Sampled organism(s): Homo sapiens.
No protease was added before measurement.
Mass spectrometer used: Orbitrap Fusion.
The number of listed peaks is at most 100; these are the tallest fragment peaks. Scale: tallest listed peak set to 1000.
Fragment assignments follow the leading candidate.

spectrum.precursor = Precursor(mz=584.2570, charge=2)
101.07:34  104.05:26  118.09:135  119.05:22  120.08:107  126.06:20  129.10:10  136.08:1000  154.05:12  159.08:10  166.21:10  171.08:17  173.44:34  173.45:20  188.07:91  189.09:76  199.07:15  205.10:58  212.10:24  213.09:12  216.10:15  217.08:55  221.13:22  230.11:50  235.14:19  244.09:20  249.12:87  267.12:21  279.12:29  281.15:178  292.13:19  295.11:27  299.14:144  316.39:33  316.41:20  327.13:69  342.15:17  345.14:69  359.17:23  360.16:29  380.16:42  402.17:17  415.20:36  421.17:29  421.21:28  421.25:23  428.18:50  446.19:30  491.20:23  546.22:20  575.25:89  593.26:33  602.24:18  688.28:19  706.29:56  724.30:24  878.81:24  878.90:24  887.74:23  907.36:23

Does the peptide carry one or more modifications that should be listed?
Modifications to report: none.

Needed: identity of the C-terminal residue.
V = valine.

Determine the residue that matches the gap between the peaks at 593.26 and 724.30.
They sit 131.04 apart, and that matches methionine (M) (residue mass 131.04).

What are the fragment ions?
118.09 = y1; 281.15 = y2; 217.08 = b2; 345.14 = b3; 446.19 = b4; 593.26 = b5; 724.30 = b6; 199.07 = b2-18; 327.13 = b3-18; 428.18 = b4-18; 706.29 = b6-18; 189.09 = a2; 212.10 = int. QT-18; 221.13 = int. TF-28; 230.11 = int. QT; 249.12 = int. TF; 267.12 = int. MY-28; 279.12 = int. FM; 295.11 = int. MY; 380.16 = int. TFM; 101.07 = imm. Q; 104.05 = imm. M; 120.08 = imm. F; 136.08 = imm. Y

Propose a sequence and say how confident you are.
SEQTFMYYV - 99%

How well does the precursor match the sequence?
The calculated m/z comes out at 584.2550, for an error of +3.5 ppm.

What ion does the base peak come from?
That peak, m/z 136.08, is imm. Y: the immonium ion of tyrosine.